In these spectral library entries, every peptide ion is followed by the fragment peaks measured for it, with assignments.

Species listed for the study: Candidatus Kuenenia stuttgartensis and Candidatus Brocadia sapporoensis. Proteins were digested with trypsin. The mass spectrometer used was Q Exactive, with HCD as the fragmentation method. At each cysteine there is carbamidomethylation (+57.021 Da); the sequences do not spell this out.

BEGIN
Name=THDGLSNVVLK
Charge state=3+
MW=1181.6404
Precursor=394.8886
m/z | Intensity % | assignment
--- | --- | ---
84.045 | 9 | 
84.082 | 24 | imm. K-NH3
85.012 | 12 | 
86.097 | 100 | imm. L/I
87.056 | 4 | imm. N
88.040 | 2 | imm. D
93.071 | 2 | 
101.072 | 2 | 
102.056 | 3 | 
103.022 | 5 | 
104.054 | 8 | 
109.066 | 2 | 
110.072 | 24 | imm. H
111.045 | 2 | 
112.077 | 2 | 
112.088 | 2 | 
113.072 | 2 | 
115.022 | 2 | 
115.087 | 3 | 
118.999 | 9 | 
120.081 | 61 | 
123.081 | 2 | 
127.088 | 2 | 
128.071 | 2 | 
129.067 | 2 | 
129.103 | 29 | y(1)-H2O
130.066 | 2 | 
130.087 | 13 | y(1)-NH3
131.082 | 3 | 
132.082 | 2 | 
133.102 | 4 | 
134.994 | 3 | 
136.076 | 12 | 
141.067 | 2 | 
141.103 | 2 | 
142.087 | 3 | 
143.119 | 4 | 
144.081 | 10 | 
146.061 | 2 | 
147.113 | 17 | y(1)
149.010 | 8 | 
151.076 | 2 | 
151.112 | 12 | 
155.118 | 4 | 
157.134 | 4 | 
158.093 | 2 | 
159.077 | 3 | 
161.129 | 2 | 
167.020 | 6 | 
169.087 | 2 | 
171.150 | 2 | 
173.129 | 12 | 
174.056 | 3 | 
175.120 | 14 | 
183.114 | 2 | 
183.150 | 3 | 
185.166 | 3 | 
186.125 | 3 | 
191.119 | 11 | 
193.098 | 4 | 
199.181 | 5 | 
201.124 | 6 | 
202.083 | 2 | 
203.119 | 2 | 
211.145 | 2 | 
212.104 | 2 | 
219.115 | 8 | 
239.115 | 6 | b(2)
240.097 | 3 | 
242.105 | 3 | 
246.091 | 2 | 
248.162 | 3 | 
248.630 | 2 | 
256.130 | 2 | 
257.129 | 2 | 
260.197 | 8 | y(2)
271.178 | 2 | 
272.173 | 2 | 
282.183 | 2 | 
288.204 | 2 | 
312.179 | 7 | 
320.694 | 2 | 
338.112 | 4 | 
353.185 | 3 | 
354.140 | 3 | b(3)
355.200 | 2 | 
359.267 | 4 | y(3)
362.705 | 3 | 
377.208 | 7 | 
401.288 | 2 | 
411.163 | 7 | b(4)
472.289 | 4 | 
488.322 | 6 | 
524.246 | 3 | b(5)
542.303 | 3 | 
543.317 | 4 | 
589.369 | 14 | 
592.270 | 2 | 
640.378 | 5 | 
676.403 | 20 | 
END
Confidence: 0.99

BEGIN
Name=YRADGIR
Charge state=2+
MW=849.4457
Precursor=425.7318
m/z | Intensity % | assignment
--- | --- | ---
60.057 | 9 | 
61.012 | 4 | 
69.071 | 2 | 
70.066 | 36 | 
71.050 | 3 | 
72.082 | 16 | 
74.061 | 8 | 
84.045 | 4 | 
84.082 | 20 | 
85.012 | 5 | 
86.097 | 67 | imm. L/I
95.061 | 3 | 
101.072 | 3 | 
104.054 | 36 | 
110.072 | 14 | 
112.088 | 19 | imm. R-NH3
113.072 | 12 | 
115.087 | 19 | 
116.071 | 17 | 
120.081 | 27 | 
129.103 | 26 | 
130.087 | 11 | 
130.097 | 3 | 
133.097 | 3 | 
134.994 | 3 | 
136.076 | 94 | imm. Y
143.082 | 4 | 
143.118 | 10 | int GI-CO
146.064 | 8 | 
147.113 | 28 | 
149.009 | 3 | 
158.093 | 36 | y(1)-NH3
158.105 | 3 | 
159.077 | 3 | int AD-CO
171.113 | 5 | int GI
175.120 | 100 | y(1)
181.097 | 7 | 
185.105 | 3 | 
185.166 | 5 | 
187.074 | 3 | int AD
191.085 | 7 | 
206.093 | 14 | 
209.079 | 7 | 
217.099 | 3 | 
225.074 | 10 | 
235.110 | 3 | 
239.090 | 14 | 
239.126 | 4 | 
248.162 | 7 | 
251.100 | 8 | 
251.123 | 5 | 
253.105 | 3 | 
255.036 | 2 | 
258.124 | 2 | 
261.125 | 5 | 
263.103 | 5 | 
271.177 | 2 | y(2)-NH3
288.120 | 4 | 
289.151 | 4 | 
294.181 | 3 | 
294.679 | 2 | 
303.146 | 42 | b(2)-NH3
303.215 | 11 | 
310.179 | 11 | 
314.675 | 7 | 
315.672 | 2 | 
320.172 | 13 | b(2)
324.677 | 8 | 
328.199 | 3 | y(3)-NH3
335.685 | 12 | y(6)-NH3^2
344.200 | 8 | y(6)^2
345.226 | 77 | y(3)
349.192 | 3 | 
372.206 | 4 | 
378.690 | 3 | 
396.209 | 6 | 
402.731 | 3 | 
404.720 | 3 | 
408.233 | 5 | 
408.707 | 6 | 
416.726 | 6 | prec-H2O^2
417.219 | 14 | prec-NH3^2
434.253 | 12 | 
440.236 | 3 | 
443.226 | 3 | y(4)-NH3
460.253 | 7 | y(4)
468.248 | 5 | 
489.215 | 3 | b(4)-NH3
506.238 | 44 | b(4)
531.290 | 45 | y(5)
541.274 | 3 | 
563.260 | 33 | b(5)
628.348 | 5 | 
634.346 | 4 | 
648.350 | 24 | a(6)
670.364 | 10 | y(6)-NH3
676.346 | 14 | b(6)
694.351 | 5 | 
703.377 | 3 | 
721.368 | 6 | 
END
Confidence: 0.99

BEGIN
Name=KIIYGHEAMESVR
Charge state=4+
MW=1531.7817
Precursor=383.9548
m/z | Intensity % | assignment
--- | --- | ---
110.072 | 40 | imm. H
112.088 | 6 | imm. R-NH3
115.087 | 4 | 
116.071 | 7 | 
118.999 | 5 | 
120.081 | 46 | 
129.066 | 4 | 
129.103 | 100 | 
130.051 | 8 | 
130.087 | 12 | 
131.082 | 20 | 
132.082 | 4 | 
136.076 | 28 | imm. Y
141.103 | 5 | 
142.974 | 3 | 
144.103 | 4 | 
144.989 | 3 | 
147.113 | 16 | 
149.010 | 5 | 
157.061 | 5 | 
157.097 | 3 | 
157.134 | 5 | 
158.093 | 14 | y(1)-NH3
159.077 | 8 | 
159.092 | 4 | 
159.113 | 20 | 
161.129 | 5 | 
167.093 | 4 | 
171.077 | 4 | 
175.072 | 5 | 
175.088 | 9 | 
175.120 | 61 | y(1)
176.021 | 5 | 
177.103 | 8 | 
183.150 | 5 | 
187.109 | 9 | 
187.145 | 8 | 
191.119 | 3 | 
195.088 | 8 | 
197.129 | 5 | 
197.166 | 11 | 
199.181 | 14 | 
201.124 | 5 | 
211.144 | 3 | 
215.140 | 4 | 
225.044 | 5 | 
225.160 | 5 | b(2)-NH3
227.103 | 9 | 
228.993 | 5 | 
239.094 | 5 | 
242.187 | 5 | b(2)
244.166 | 7 | 
257.161 | 7 | y(2)-NH3
267.110 | 4 | 
274.104 | 11 | 
274.188 | 21 | y(2)
289.224 | 4 | 
313.167 | 4 | 
319.173 | 12 | 
320.136 | 4 | 
324.131 | 5 | int GHE
331.177 | 16 | 
334.199 | 6 | 
342.715 | 8 | 
343.213 | 4 | y(3)-H2O
344.193 | 4 | y(3)-NH3
348.199 | 6 | b(6)-NH3^2
356.712 | 24 | b(6)^2
358.152 | 5 | int YGH
361.221 | 52 | y(3)
374.688 | 5 | 
375.181 | 15 | 
395.170 | 4 | int GHEA
398.229 | 4 | 
398.726 | 4 | 
407.235 | 11 | 
412.720 | 9 | b(7)-NH3^2
421.233 | 31 | b(7)^2
432.221 | 4 | 
442.756 | 10 | 
448.238 | 7 | b(8)-NH3^2
454.241 | 4 | 
456.752 | 22 | b(8)^2
472.254 | 30 | y(4)-H2O
487.194 | 4 | int YGHE
489.340 | 6 | 
490.265 | 21 | y(4)
526.285 | 4 | 
545.308 | 6 | 
558.231 | 9 | 
575.364 | 5 | b(5)
600.279 | 7 | 
602.426 | 6 | 
611.284 | 5 | 
618.372 | 5 | 
658.390 | 6 | 
671.319 | 13 | 
712.418 | 12 | b(6)
731.462 | 3 | 
784.401 | 7 | 
END
Confidence: 0.99

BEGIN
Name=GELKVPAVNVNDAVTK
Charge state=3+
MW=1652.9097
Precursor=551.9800
m/z | Intensity % | assignment
--- | --- | ---
115.087 | 6 | 
120.082 | 100 | 
127.087 | 5 | 
129.066 | 4 | 
129.103 | 88 | y(1)-H2O
130.065 | 5 | 
130.087 | 24 | y(1)-NH3
136.076 | 41 | 
141.067 | 10 | 
141.103 | 13 | 
143.119 | 7 | 
144.102 | 4 | 
147.114 | 34 | y(1)
149.009 | 5 | 
157.135 | 9 | 
158.093 | 4 | 
159.077 | 11 | a(2)
159.092 | 7 | 
159.114 | 13 | 
169.098 | 13 | 
169.134 | 5 | 
171.113 | 5 | 
173.129 | 5 | 
175.088 | 6 | 
175.120 | 27 | 
183.114 | 8 | 
185.093 | 15 | 
185.129 | 6 | 
185.166 | 6 | 
186.089 | 9 | 
186.124 | 13 | 
187.072 | 12 | b(2)
187.108 | 5 | 
187.145 | 6 | 
197.129 | 6 | 
199.181 | 5 | 
200.140 | 6 | 
201.124 | 22 | y(4)-NH3^2
204.135 | 6 | 
213.088 | 8 | 
214.119 | 8 | 
215.140 | 7 | 
218.151 | 9 | 
229.118 | 9 | 
230.078 | 6 | 
230.150 | 4 | y(2)-H2O
234.124 | 6 | 
237.124 | 5 | 
239.096 | 10 | 
240.135 | 6 | 
242.187 | 20 | 
243.110 | 4 | 
243.136 | 5 | 
244.167 | 8 | 
248.162 | 17 | y(2)
249.162 | 8 | 
254.151 | 5 | 
255.110 | 8 | 
260.173 | 6 | 
261.158 | 5 | 
268.167 | 8 | int VPA
269.162 | 4 | 
275.141 | 9 | 
277.120 | 6 | 
279.099 | 5 | 
283.144 | 4 | 
294.183 | 14 | 
300.158 | 5 | b(3)
301.115 | 15 | int NDA
304.165 | 6 | 
322.189 | 8 | 
344.147 | 11 | 
347.231 | 7 | y(3)
355.211 | 10 | 
361.705 | 10 | 
400.185 | 8 | int VNDA
418.269 | 8 | y(4)
421.259 | 9 | 
428.255 | 5 | b(4)
527.326 | 40 | b(5)
533.298 | 9 | y(5)
540.276 | 4 | 
564.294 | 4 | 
568.326 | 6 | 
576.338 | 5 | 
596.345 | 5 | 
625.353 | 18 | 
647.343 | 24 | y(6)
677.384 | 8 | 
695.411 | 29 | b(7)
698.397 | 10 | 
746.411 | 11 | y(7)
794.479 | 9 | b(8)
806.424 | 7 | 
827.425 | 7 | 
833.429 | 5 | 
843.425 | 6 | y(8)-NH3
860.454 | 11 | y(8)
875.486 | 6 | 
990.517 | 4 | 
END
Confidence: 0.99

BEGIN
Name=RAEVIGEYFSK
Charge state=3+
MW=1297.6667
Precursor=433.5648
m/z | Intensity % | assignment
--- | --- | ---
98.985 | 7 | 
101.072 | 5 | 
102.056 | 15 | imm. E
104.054 | 5 | 
110.072 | 14 | 
111.045 | 8 | 
112.088 | 9 | imm. R-NH3
115.051 | 17 | 
116.072 | 5 | 
118.999 | 5 | 
119.050 | 4 | 
120.081 | 40 | imm. F
129.103 | 78 | y(1)-H2O
130.087 | 25 | y(1)-NH3
133.061 | 6 | 
136.076 | 72 | imm. Y
141.066 | 8 | 
141.103 | 20 | 
142.123 | 6 | 
143.118 | 5 | 
144.081 | 7 | 
147.113 | 37 | y(1)
157.098 | 10 | 
159.077 | 14 | 
159.092 | 8 | 
159.112 | 8 | 
169.098 | 19 | 
173.129 | 17 | 
175.120 | 19 | 
183.114 | 5 | 
183.150 | 5 | 
184.072 | 8 | 
185.166 | 21 | 
187.072 | 10 | 
187.109 | 6 | 
187.145 | 14 | 
199.182 | 7 | 
201.124 | 54 | 
202.083 | 10 | 
207.113 | 4 | 
213.088 | 5 | 
213.161 | 8 | 
215.140 | 5 | 
216.135 | 11 | y(2)-H2O
218.152 | 8 | 
226.119 | 4 | 
227.176 | 4 | 
228.147 | 6 | b(2)
229.119 | 11 | 
234.146 | 39 | y(2)
238.085 | 4 | 
249.162 | 5 | 
251.104 | 4 | 
255.145 | 11 | 
266.079 | 4 | 
268.167 | 5 | 
272.137 | 7 | 
283.143 | 15 | 
299.688 | 39 | 
305.183 | 22 | 
310.178 | 14 | 
329.194 | 14 | a(3)
331.209 | 8 | 
340.162 | 4 | b(3)-NH3
350.135 | 17 | int GEY
357.189 | 97 | b(3)
367.237 | 4 | 
371.205 | 36 | 
381.213 | 18 | y(3)
402.248 | 12 | 
418.268 | 16 | 
425.205 | 5 | 
428.263 | 41 | a(4)
430.278 | 14 | 
456.258 | 100 | b(4)
468.257 | 4 | 
488.321 | 4 | 
499.326 | 4 | 
501.317 | 17 | 
522.257 | 6 | 
523.261 | 12 | 
531.355 | 13 | 
537.278 | 5 | 
541.347 | 8 | a(5)
544.279 | 19 | y(4)
565.312 | 39 | 
569.342 | 5 | b(5)
598.370 | 70 | 
599.366 | 5 | 
626.361 | 6 | b(6)
636.340 | 4 | 
664.381 | 7 | 
670.317 | 32 | 
712.325 | 4 | 
730.344 | 28 | y(6)
751.412 | 11 | 
769.377 | 5 | 
868.409 | 4 | 
869.408 | 5 | 
982.504 | 4 | 
END
Confidence: 0.99

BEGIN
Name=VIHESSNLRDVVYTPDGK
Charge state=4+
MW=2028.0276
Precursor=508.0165
m/z | Intensity % | assignment
--- | --- | ---
141.102 | 3 | 
147.113 | 9 | y(1)
151.086 | 3 | 
166.062 | 4 | 
171.113 | 3 | 
181.097 | 3 | 
185.093 | 4 | int PD-CO
185.166 | 29 | a(2)
186.124 | 13 | y(2)-H2O
187.108 | 5 | y(2)-NH3
192.102 | 8 | 
202.086 | 4 | 
204.135 | 85 | y(2)
208.611 | 21 | y(4)^2
213.088 | 16 | int PD
213.160 | 4 | b(2)
221.105 | 3 | 
234.125 | 2 | 
237.124 | 9 | int YT-CO
239.114 | 7 | int HE-CO
249.099 | 8 | int HE-H2O
251.151 | 8 | int IH
259.136 | 3 | y(5)^2
265.118 | 5 | int YT
267.110 | 24 | int HE
270.110 | 11 | int PDG
279.147 | 3 | 
283.142 | 3 | 
288.120 | 6 | 
301.153 | 7 | y(3)-H2O
306.229 | 2 | 
311.137 | 2 | 
314.136 | 3 | int TPD
319.162 | 30 | y(3)
329.147 | 2 | 
332.207 | 5 | b(3)-H2O
337.188 | 5 | 
350.220 | 32 | b(3)
354.143 | 3 | int HES
354.215 | 3 | 
380.195 | 6 | int IHE
384.532 | 3 | b(10)^3
398.205 | 19 | y(4)-H2O
416.215 | 100 | y(4)
459.191 | 2 | 
461.217 | 3 | 
461.712 | 2 | 
470.219 | 58 | 
473.237 | 5 | 
479.263 | 9 | b(4)
484.915 | 3 | 
499.253 | 7 | y(5)-H2O
505.757 | 14 | 
510.752 | 3 | 
517.263 | 21 | y(5)
519.753 | 37 | 
526.762 | 6 | 
527.250 | 6 | 
555.290 | 9 | 
558.782 | 3 | 
560.283 | 3 | 
562.304 | 3 | 
566.297 | 3 | b(5)
567.294 | 3 | b(10)-H2O^2
569.288 | 26 | 
576.296 | 62 | b(10)^2
608.313 | 2 | 
611.833 | 16 | 
616.824 | 2 | b(11)-H2O^2
617.321 | 4 | b(11)-NH3^2
625.333 | 2 | 
625.830 | 39 | b(11)^2
636.822 | 2 | 
650.822 | 4 | 
661.369 | 4 | 
662.317 | 10 | y(6)-H2O
673.329 | 9 | 
675.365 | 13 | b(12)^2
680.328 | 14 | y(6)
744.396 | 4 | 
772.399 | 7 | 
802.370 | 12 | 
843.469 | 5 | 
871.464 | 9 | 
873.448 | 6 | 
901.437 | 9 | 
939.432 | 8 | 
972.506 | 4 | 
1000.511 | 10 | 
1006.540 | 2 | 
1010.512 | 4 | 
1034.530 | 3 | 
1038.501 | 7 | 
1109.581 | 3 | 
1135.579 | 4 | 
1137.573 | 8 | 
1151.585 | 4 | b(10)
1163.575 | 3 | 
1250.655 | 4 | b(11)
1349.731 | 4 | b(12)
END
Confidence: 0.99